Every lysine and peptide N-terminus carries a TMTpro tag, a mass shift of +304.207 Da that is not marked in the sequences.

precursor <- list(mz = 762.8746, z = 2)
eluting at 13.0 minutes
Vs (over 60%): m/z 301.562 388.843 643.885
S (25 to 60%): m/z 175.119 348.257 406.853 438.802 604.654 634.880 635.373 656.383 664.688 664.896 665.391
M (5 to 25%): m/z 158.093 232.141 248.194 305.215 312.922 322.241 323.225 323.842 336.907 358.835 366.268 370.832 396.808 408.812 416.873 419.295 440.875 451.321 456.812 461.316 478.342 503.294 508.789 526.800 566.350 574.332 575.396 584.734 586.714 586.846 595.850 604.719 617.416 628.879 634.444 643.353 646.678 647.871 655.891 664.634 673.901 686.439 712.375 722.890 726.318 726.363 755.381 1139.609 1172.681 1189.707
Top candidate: RRS[+79.9663]S[+79.9663]AASLGR [high]
Mods: phosphorylation on S3 and phosphorylation on S4 | Elemental formula: C49[13C]7H104N20[15N]2O23P2 | Share of listed intensity explained: 10% | Bond coverage: 6 of 9 | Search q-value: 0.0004 | Protein's organism: Mus musculus | Precursor neutral mass: 1523.735 Da | Order not shown by the fragments: A6-L8
Labelled peaks: y1-NH3 at 158.093, y1 at 175.119, y2 at 232.141, intact tag at 305.215, b1 at 461.316, y5 at 503.294, y6 at 574.332, b2 at 617.416, y7-H3PO4 at 643.353, b3-H3PO4 at 686.439

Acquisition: The biological material was derived from Mus musculus. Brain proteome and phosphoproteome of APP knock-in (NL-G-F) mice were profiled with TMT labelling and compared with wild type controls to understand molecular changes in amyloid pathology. Experimental condition: material: brain. The digest was prepared with trypsin. These are HCD spectra acquired on Q Exactive HF.